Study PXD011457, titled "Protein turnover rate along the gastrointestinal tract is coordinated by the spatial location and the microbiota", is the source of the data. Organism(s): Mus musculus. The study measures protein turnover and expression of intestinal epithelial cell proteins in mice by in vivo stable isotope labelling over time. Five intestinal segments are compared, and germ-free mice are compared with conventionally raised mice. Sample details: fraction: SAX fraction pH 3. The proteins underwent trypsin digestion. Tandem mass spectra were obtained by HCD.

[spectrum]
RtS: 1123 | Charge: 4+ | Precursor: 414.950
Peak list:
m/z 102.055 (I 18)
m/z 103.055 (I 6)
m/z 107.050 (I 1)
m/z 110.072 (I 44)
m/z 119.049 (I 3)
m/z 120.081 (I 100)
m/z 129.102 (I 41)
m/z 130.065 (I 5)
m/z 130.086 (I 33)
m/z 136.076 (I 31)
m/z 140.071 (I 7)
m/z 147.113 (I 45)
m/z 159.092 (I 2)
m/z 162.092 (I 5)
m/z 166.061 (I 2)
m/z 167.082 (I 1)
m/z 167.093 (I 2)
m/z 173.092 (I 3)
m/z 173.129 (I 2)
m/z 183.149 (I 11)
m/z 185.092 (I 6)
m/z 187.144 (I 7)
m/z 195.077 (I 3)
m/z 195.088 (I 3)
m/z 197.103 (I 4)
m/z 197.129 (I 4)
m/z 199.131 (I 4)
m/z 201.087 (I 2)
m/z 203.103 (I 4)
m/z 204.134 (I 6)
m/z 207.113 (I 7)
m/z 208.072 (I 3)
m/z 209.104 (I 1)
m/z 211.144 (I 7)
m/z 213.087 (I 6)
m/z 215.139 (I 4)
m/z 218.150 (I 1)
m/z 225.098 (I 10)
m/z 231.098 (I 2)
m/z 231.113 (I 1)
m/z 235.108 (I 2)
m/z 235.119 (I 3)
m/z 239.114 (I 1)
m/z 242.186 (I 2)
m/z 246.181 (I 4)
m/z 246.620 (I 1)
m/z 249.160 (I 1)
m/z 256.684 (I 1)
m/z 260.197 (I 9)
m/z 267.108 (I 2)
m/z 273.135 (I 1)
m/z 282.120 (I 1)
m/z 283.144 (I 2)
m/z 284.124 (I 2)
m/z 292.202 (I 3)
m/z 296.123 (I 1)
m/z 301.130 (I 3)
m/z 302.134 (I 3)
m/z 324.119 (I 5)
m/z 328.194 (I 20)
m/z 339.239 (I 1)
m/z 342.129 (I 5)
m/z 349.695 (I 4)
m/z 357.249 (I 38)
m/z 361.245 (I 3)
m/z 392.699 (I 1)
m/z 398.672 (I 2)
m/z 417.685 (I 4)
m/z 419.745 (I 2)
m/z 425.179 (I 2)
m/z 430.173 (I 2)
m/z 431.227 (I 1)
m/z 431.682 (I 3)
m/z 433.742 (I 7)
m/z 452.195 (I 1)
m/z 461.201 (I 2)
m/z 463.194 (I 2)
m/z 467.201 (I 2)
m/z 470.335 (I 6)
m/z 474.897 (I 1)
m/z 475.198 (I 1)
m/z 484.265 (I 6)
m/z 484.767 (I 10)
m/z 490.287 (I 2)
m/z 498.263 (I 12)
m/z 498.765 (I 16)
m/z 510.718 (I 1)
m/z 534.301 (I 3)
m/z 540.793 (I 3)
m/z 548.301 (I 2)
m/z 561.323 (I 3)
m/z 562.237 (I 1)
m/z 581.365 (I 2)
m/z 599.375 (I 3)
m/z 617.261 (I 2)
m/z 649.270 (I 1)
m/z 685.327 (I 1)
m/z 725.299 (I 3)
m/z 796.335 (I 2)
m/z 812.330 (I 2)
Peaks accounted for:
- E immonium, 102.055
- H immonium, 110.072
- F immonium, 120.081
- y(1)-H2O, 129.102
- y(1)-NH3, 130.086
- Y immonium, 136.076
- y(1), 147.113
- internal-HG-CO, 167.093
- internal-AE-CO, 173.092
- internal-TI-CO, 187.144
- internal-HG, 195.088
- internal-SH-CO, 197.103
- internal-TI-H2O, 197.129
- internal-AE, 201.087
- internal-ET-CO, 203.103
- a(2), 207.113
- internal-HA, 209.104
- internal-ET-H2O, 213.087
- internal-TI, 215.139
- internal-SH, 225.098
- internal-ET, 231.098
- b(2), 235.108
- internal-TH, 239.114
- y(2)-H2O, 242.186
- y(2), 260.197
- internal-HE, 267.108
- internal-YH-CO, 273.135
- internal-SHG, 282.120
- internal-AET-H2O, 284.124
- internal-YH, 301.130
- internal-AET, 302.134
- y(6)++, 349.695
- y(3), 361.245
- b(7)++, 398.672
- internal-GTHE, 425.179
- internal-HEY, 430.173
- y(7)++, 431.227
- y(12)+++, 474.897
- y(4), 490.287
- y(5), 561.323
- b(7), 796.335
Proposed sequence: FSHGTHEYHAETIK
Chance of being right: 99%
Not ruled out: -
Formula: C74H105N21O23 | Explained intensity: 61% | Backbone bonds with an ion: 8 of 13 | Source protein: Pyruvate kinase PKM (Pkm, P52480) | Position in protein: 76-89 | Neutral mass: 1655.771 Da | Termini: one end was not made by the enzyme